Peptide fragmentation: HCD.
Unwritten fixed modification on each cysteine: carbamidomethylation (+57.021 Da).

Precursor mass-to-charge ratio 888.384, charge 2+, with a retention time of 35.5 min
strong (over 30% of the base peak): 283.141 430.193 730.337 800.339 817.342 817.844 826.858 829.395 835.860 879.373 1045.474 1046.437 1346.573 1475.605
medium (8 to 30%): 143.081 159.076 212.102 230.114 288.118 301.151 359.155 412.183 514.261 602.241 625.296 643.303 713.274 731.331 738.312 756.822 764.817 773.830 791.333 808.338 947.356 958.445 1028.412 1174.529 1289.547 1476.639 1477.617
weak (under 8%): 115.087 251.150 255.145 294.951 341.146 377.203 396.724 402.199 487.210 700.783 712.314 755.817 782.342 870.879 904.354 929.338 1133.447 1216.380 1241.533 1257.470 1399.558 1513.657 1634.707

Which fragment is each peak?
y7 730.337; y13 1346.573; precursor-H2O(2+) 879.373; b5 430.193; b11 1046.437; b4-H2O 283.141; y10 1045.474; y16(2+) iso1 817.844; b16(2+) 800.339; b17(2+) 835.860; b17-H2O(2+) 826.858; y8 829.395; y14 1475.605; y16(2+) 817.342; b5-H2O 412.183; b16-H2O(2+) 791.333; b7 602.241; y5 514.261; y9 958.445; b3-H2O 212.102; b10 947.356; b3 230.114; y11 1174.529; y12 1289.547; b11-H2O 1028.412; b4 301.151; y15-H2O(2+) 764.817; y15(2+) 773.830; b15(2+) 756.822; int(SAE) 288.118; int(ASAE) 359.155; y14(2+) 738.312; y2-H2O 159.076; b2 143.081; y16-H2O(2+) 808.338; b8-H2O 713.274; y6 643.303; y6-H2O 625.296; a2 115.087; a5 402.199; y4 377.203; int(HL) 251.150; b10-H2O 929.338; b6 487.210; b14 1399.558; b12 1133.447

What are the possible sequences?
AASAEGDESEVSEHLSAS
Reliability: 99%

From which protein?
Uncharacterized protein C19orf44 (C19orf44, Q9H6X5), residues 422 to 439.

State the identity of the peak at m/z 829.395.
m/z 829.395 is assigned as y8, that is, the last 8 residues (VSEHLSAS), charge 1+.

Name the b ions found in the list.
b2, b3, b4, b5, b6, b7, b10, b11, b12, b14, b15, b16 and b17.